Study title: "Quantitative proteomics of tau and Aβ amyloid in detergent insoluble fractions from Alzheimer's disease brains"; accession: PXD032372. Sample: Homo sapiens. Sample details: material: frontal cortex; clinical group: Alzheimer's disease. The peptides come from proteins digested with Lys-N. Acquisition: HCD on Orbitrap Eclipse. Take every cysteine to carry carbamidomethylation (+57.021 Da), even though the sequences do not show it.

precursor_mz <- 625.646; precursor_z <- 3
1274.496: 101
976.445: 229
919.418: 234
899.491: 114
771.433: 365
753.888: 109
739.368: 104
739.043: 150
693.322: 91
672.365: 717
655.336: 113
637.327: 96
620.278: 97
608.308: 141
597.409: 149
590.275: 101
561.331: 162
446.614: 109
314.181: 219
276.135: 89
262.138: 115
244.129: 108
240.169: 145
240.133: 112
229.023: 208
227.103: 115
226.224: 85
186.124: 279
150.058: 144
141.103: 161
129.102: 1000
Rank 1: KGTVTGQVQGPEDKVNSM (90%)
Formula: C77H131N23O29S; Intensity explained: 42%; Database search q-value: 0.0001; From protein: Acylphosphatase-2 (ACYP2, P14621); Residues: 45-62; Taxon: Homo sapiens
Annotation: 150.058 y1, 186.124 b2, 227.103 PE internal, 244.129 DK internal, 655.336 b7-NH3, 672.365 b7, 693.322 y6, 771.433 b8, 899.491 b9, 919.418 y8, 976.445 y9